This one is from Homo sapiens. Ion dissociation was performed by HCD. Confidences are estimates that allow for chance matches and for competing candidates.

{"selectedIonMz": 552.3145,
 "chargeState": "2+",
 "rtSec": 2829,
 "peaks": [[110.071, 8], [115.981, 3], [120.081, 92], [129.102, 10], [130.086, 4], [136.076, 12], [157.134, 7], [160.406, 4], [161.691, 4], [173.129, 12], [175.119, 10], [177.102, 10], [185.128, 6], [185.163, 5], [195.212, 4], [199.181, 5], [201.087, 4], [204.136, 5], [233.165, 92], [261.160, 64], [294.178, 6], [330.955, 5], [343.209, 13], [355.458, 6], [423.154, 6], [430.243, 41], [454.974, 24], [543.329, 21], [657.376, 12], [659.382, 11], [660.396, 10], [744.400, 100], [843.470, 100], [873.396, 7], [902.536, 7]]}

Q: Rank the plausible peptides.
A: FLVSNLSPAR - almost certain, 99%

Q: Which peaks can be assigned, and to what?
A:
* 175.119 = y1 +R
* 343.209 = y3 +PA
* 430.243 = y4 +S
* 543.329 = y5 +L
* 657.376 = y6 +N
* 744.400 = y7 +S
* 843.470 = y8 +V
* 261.160 = b2 +FL
* 233.165 = a2
* 120.081 = Imm-F

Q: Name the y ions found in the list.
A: y1, y3, y4, y5, y6, y7 and y8.

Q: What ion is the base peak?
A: For m/z 744.400, the assignment is y7: the last 7 residues (SNLSPAR), charge 1+.